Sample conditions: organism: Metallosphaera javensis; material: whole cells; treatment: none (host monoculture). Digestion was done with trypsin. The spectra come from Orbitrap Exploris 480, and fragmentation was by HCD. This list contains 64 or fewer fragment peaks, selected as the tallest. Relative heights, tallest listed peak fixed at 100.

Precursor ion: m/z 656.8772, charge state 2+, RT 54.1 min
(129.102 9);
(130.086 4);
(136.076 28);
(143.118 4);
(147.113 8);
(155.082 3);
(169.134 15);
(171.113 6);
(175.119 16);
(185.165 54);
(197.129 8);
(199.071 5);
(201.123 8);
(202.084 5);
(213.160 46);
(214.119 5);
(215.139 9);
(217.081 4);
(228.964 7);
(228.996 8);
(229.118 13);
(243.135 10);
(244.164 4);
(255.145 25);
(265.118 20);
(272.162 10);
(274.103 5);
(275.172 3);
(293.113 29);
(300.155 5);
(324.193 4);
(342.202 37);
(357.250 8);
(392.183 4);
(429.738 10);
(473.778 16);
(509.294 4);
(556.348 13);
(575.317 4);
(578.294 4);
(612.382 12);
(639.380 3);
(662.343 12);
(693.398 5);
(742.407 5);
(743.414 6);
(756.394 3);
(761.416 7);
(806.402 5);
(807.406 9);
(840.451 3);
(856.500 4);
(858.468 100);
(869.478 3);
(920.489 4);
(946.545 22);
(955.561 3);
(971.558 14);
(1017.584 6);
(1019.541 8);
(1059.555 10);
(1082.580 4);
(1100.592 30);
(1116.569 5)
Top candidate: IVELPVSATLDR (99%)
Modifications: none | Bond coverage: 7 of 11 | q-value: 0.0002
Identified fragments:
169.134: int PV-CO
175.119: y1
185.165: a2
197.129: int PV
201.123: int VE-CO
213.160: b2
215.139: int TL
229.118: int VE
243.135: int EL
324.193: b3-H2O
342.202: b3
429.738: y8++
575.317: y5
662.343: y6
743.414: y7-H2O
761.416: y7
840.451: y8-H2O
858.468: y8
971.558: y9
1082.580: y10-H2O
1100.592: y10